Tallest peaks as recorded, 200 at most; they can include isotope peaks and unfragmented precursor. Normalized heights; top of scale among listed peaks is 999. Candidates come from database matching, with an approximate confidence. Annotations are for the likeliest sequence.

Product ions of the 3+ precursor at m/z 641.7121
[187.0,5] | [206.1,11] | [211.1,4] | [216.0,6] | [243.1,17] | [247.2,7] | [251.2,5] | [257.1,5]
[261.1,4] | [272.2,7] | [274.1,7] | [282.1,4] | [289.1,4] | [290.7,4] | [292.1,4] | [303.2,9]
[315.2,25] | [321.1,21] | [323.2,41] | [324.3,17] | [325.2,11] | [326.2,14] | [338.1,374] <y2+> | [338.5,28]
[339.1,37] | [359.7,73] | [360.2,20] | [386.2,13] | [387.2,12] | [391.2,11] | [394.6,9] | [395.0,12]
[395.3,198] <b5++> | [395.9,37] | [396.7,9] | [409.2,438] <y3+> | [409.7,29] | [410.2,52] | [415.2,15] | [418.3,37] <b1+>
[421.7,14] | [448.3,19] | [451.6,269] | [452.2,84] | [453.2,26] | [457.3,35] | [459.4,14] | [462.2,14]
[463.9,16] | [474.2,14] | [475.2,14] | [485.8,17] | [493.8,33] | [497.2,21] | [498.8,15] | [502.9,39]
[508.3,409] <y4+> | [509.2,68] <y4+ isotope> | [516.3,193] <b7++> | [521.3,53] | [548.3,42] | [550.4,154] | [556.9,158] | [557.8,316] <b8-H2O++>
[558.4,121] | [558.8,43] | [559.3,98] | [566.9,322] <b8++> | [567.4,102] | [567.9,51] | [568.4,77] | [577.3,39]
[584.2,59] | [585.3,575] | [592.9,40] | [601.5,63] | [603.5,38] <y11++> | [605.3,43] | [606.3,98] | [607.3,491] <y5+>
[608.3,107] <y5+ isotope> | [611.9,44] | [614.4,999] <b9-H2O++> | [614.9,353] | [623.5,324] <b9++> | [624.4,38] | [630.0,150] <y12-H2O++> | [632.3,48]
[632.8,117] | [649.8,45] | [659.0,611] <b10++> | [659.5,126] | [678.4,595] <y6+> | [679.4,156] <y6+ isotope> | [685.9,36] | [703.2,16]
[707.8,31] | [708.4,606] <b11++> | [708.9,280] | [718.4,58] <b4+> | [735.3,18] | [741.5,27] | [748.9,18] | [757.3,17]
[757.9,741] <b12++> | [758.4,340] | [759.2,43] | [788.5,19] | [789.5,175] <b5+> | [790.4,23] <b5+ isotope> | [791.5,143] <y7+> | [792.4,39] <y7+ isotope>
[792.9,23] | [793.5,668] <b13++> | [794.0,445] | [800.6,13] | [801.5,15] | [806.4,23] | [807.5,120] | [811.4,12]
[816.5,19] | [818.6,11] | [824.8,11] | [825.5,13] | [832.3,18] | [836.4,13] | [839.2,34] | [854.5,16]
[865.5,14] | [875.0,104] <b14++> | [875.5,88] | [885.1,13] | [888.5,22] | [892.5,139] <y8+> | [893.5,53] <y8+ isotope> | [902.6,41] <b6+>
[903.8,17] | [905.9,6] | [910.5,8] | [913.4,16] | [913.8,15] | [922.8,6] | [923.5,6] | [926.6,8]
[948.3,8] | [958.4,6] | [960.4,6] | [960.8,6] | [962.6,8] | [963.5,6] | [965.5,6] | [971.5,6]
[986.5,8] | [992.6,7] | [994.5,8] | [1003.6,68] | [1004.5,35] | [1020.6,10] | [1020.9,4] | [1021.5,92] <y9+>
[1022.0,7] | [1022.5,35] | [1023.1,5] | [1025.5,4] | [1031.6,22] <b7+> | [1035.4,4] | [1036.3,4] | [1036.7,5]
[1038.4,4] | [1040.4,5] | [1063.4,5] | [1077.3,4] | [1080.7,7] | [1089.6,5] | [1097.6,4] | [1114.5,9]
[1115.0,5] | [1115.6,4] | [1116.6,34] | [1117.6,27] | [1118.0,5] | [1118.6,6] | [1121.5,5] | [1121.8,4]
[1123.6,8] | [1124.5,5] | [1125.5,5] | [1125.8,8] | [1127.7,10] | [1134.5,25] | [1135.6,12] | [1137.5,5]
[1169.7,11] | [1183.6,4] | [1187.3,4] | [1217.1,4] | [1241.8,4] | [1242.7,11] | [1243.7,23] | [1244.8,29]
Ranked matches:
#1 [TMTpro]-LTQAALETLAVVAYR - secure, 99%
PTMs: a TMTpro tag on the N-terminus; Elemental formula: C81[13C]7H148N20[15N]2O25; Precursor mass error: -0.9 ppm; Observed mass: 1922.114 Da; Residues whose order the peaks leave open: T2-A4

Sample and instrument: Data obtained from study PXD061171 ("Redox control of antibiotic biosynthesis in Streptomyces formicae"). The material is from Streptomyces formicae. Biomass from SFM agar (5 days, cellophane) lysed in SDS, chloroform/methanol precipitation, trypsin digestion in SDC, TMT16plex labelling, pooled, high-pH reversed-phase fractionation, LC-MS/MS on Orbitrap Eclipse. Recorded for this sample: material: whole-cell biomass; medium: SFM agar; time: 5 days growth. The sample was digested using trypsin. These are CID spectra acquired on Orbitrap Eclipse. Fragments were measured at unit resolution, so match them within 0.5 m/z.